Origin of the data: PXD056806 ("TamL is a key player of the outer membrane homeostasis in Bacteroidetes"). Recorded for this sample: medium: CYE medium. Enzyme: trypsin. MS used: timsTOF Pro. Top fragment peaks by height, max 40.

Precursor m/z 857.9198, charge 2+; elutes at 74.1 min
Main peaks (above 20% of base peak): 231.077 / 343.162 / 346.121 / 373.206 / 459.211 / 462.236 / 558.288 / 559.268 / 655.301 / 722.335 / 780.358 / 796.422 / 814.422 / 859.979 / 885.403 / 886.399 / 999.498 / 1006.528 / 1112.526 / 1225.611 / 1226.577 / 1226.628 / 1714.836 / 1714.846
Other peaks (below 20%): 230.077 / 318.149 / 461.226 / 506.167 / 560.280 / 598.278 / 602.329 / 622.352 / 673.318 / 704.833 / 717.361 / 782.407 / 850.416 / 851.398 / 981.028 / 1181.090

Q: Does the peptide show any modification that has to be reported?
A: No, none.

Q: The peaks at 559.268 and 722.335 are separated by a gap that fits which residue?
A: The gap amounts to 163.067; the matching residue is tyrosine (Y) at residue mass 163.063.

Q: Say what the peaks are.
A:
373.21 → y3+
559.27 → y5+
722.34 → y6+
885.40 → y7+
1112.53 → y9+
1225.61 → y10+
343.16 → b3+
717.36 → b6+
1714.84 → p+

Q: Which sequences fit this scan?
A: IDNFLNLYYDAPEK
ID confidence: 99%

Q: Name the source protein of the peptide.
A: Uncharacterized protein (BKM63_07670, A0A1J7BVU3), residues 510 to 523 (shared; other genes: 1).

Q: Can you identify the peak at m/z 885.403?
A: m/z 885.403 is assigned as y7+, that is, the last 7 residues (YYDAPEK), charge 1+.

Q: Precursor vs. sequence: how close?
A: 0.0 ppm, based on a calculated m/z of 857.9198.